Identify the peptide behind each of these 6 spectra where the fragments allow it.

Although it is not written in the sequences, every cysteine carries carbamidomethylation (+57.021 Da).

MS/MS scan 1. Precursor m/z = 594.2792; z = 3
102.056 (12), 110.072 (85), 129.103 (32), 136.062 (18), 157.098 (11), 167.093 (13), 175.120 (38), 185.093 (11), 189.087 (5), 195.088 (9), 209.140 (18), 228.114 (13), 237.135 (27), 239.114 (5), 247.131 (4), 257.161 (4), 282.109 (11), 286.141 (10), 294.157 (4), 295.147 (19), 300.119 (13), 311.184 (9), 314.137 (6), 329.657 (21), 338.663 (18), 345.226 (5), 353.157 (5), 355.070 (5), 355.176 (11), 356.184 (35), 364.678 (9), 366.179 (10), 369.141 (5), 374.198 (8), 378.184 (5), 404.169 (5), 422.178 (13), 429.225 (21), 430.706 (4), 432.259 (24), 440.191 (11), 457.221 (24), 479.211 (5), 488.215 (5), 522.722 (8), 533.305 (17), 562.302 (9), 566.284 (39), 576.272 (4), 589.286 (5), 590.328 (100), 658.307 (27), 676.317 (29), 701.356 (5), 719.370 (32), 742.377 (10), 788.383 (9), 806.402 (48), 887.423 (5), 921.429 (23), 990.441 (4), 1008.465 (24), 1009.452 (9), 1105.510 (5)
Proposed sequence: HVHTNSPSDSEGTSAVR, 99%
Elemental formula: C71H113N25O29
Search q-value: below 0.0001
Explained peaks:
175.120: y1
345.226: y3
432.259: y4
533.305: y5
590.328: y6
719.370: y7
806.402: y8
921.429: y9
1008.465: y10
1105.510: y11
237.135: b2
374.198: b3
589.286: b5
295.147: b5++
676.317: b6
338.663: b6++
430.706: b8++
488.215: b9++
257.161: y2-NH3
701.356: y7-H2O
788.383: y8-H2O
990.441: y10-H2O
356.184: b3-H2O
286.141: b5-H2O++
658.307: b6-H2O
329.657: b6-H2O++
378.184: b7-H2O++
479.211: b9-H2O++
209.140: a2
157.098: internal SP-CO
185.093: internal SP
189.087: internal TS
239.114: internal HT
282.109: internal PSD-H2O
300.119: internal PSD
353.157: internal HTN
440.191: internal HTNS
102.056: Imm-E
110.072: Imm-H

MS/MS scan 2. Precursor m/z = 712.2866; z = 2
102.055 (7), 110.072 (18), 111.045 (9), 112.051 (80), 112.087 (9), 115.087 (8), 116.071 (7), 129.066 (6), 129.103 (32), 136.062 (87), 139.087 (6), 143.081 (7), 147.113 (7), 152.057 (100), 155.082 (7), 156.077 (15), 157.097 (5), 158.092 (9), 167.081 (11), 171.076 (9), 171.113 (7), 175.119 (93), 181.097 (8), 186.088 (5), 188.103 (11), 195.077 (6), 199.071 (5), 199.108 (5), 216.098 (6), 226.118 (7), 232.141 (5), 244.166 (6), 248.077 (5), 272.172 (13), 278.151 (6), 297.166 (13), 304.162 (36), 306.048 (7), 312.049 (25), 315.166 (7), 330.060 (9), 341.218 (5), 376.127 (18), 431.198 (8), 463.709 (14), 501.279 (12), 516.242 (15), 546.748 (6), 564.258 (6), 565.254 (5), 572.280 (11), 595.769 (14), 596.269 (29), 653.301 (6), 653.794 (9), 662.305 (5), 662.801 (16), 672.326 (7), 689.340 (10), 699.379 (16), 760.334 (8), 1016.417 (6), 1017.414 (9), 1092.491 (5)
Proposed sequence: NTPSS(ph)FGHPDER, 90% or NTPS(ph)SFGHPDER, 10%
Elemental formula: C56H83N18O24P
Explained peaks for the leading candidate:
175.119: y1
304.162: y2
516.242: y4
653.301: y5
216.098: b2
158.092: y1-NH3
463.709: y8-H3PO4++
199.071: b2-NH3
188.103: a2
102.055: Imm-E
110.072: Imm-H
112.087: Imm-R-NH3

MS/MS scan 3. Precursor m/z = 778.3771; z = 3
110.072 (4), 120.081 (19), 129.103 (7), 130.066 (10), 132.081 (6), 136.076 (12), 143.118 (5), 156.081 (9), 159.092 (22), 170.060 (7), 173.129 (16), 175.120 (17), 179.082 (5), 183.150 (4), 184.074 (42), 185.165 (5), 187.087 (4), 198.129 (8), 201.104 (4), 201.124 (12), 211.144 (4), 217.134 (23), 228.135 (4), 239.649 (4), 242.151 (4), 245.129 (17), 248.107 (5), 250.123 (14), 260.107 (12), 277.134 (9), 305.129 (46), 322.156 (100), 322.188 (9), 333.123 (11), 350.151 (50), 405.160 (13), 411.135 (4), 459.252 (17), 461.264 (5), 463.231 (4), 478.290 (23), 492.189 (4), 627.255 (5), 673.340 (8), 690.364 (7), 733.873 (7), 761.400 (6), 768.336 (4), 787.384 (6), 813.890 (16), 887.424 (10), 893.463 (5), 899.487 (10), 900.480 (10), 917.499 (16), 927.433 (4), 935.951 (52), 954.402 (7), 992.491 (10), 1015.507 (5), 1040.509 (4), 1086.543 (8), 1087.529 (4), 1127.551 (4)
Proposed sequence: WYIPFCSYLADLNPDRFR, 99%
Elemental formula: C110H153N27O28S
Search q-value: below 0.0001
Explained peaks:
175.120: y1
322.188: y2
478.290: y3
239.649: y3++
690.364: y5
917.499: y7
459.252: y7++
733.873: y12++
813.890: y13++
887.424: y14++
935.951: y15++
992.491: y16++
350.151: b2
463.231: b3
461.264: y3-NH3
673.340: y5-NH3
787.384: y6-NH3
899.487: y7-H2O
900.480: y7-NH3
1015.507: y8-NH3
1086.543: y9-NH3
927.433: y15-NH3++
322.156: a2
183.150: internal IP-CO
211.144: internal IP
217.134: internal PF-CO
228.135: internal LN
245.129: internal PF
405.160: internal PFC
411.135: internal CSY
492.189: internal PFCS
768.336: internal PFCSYL
120.081: Imm-F
136.076: Imm-Y
159.092: Imm-W

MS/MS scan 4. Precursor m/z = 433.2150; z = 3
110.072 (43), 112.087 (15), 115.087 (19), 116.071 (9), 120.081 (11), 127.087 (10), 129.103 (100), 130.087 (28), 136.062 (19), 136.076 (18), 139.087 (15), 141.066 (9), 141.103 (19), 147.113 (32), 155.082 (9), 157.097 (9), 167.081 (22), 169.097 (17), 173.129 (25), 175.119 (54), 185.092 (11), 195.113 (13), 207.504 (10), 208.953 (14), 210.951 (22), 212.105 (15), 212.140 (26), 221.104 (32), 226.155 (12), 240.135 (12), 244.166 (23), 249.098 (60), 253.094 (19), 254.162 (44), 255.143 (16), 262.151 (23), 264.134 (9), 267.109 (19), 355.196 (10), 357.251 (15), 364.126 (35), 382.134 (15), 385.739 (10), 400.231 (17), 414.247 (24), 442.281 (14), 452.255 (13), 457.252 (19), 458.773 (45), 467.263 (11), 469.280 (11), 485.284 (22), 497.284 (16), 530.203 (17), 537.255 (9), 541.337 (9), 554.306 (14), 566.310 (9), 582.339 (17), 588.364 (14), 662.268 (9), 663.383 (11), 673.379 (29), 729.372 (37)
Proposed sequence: APTPT(ph)PAPAAAPR, 55% or APT(ph)PTPAPAAAPR, 35%
Explained peaks for the leading candidate:
175.119: y1
414.247: y4
485.284: y5
582.339: y6
169.097: b2
254.162: y2-H2O
255.143: y2-NH3
530.203: b5-H2O
141.103: a2
112.087: Imm-R-NH3

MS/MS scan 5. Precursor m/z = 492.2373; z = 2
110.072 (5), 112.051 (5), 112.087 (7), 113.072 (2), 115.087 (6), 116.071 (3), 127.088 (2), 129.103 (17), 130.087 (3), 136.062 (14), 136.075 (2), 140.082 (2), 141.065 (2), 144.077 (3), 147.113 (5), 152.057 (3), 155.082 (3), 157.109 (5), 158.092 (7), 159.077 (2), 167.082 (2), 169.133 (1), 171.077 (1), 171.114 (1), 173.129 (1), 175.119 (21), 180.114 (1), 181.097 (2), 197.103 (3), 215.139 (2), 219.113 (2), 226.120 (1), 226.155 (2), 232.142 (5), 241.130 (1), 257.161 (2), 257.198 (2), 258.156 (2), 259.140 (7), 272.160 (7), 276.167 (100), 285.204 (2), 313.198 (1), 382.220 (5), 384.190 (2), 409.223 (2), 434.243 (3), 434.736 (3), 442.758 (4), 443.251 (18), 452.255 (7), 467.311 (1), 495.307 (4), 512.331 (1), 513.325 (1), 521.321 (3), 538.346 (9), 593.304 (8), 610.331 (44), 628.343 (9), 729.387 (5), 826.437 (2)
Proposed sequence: RGVS(ph)LDTR, 99%
Elemental formula: C36H67N14O16P
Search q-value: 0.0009
Explained peaks:
175.119: y1
276.167: y2
313.198: b3
157.109: y1-H2O
158.092: y1-NH3
258.156: y2-H2O
259.140: y2-NH3
729.387: y7-H3PO4
197.103: b2-NH3
382.220: b4-H3PO4
495.307: b5-H3PO4
610.331: b6-H3PO4
285.204: a3
443.251: prec-H3PO4++
112.087: Imm-R-NH3

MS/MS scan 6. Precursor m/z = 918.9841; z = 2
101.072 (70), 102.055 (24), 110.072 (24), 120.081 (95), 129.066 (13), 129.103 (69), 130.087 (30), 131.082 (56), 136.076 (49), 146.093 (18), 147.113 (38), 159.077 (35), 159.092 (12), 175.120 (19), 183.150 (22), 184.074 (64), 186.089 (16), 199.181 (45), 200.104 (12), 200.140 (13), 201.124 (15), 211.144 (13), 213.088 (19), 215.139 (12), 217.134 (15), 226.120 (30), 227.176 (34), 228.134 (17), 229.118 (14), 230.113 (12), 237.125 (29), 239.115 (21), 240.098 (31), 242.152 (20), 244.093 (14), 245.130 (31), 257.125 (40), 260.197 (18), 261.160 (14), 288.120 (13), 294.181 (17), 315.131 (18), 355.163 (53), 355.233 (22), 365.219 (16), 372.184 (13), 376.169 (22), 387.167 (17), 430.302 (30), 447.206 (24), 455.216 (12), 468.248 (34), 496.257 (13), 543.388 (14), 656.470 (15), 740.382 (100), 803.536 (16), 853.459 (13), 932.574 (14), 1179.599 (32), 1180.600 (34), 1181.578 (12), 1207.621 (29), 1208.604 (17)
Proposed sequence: LLQQFPQEIPFMAFK, 99%
Elemental formula: C89H133N19O21S
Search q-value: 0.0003
Explained peaks:
147.113: y1
294.181: y2
365.219: y3
496.257: y4
740.382: y6
853.459: y7
1207.621: y10
227.176: b2
355.233: b3
129.103: y1-H2O
130.087: y1-NH3
199.181: a2
355.163: internal PQE
376.169: internal PFM
447.206: internal PFMA
468.248: internal PQEI
101.072: Imm-Q
102.055: Imm-E
120.081: Imm-F

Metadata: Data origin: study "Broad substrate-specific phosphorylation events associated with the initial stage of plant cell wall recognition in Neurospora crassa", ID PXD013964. The specimen is from Neurospora crassa. enzyme=trypsin. Acquisition was done on Q Exactive.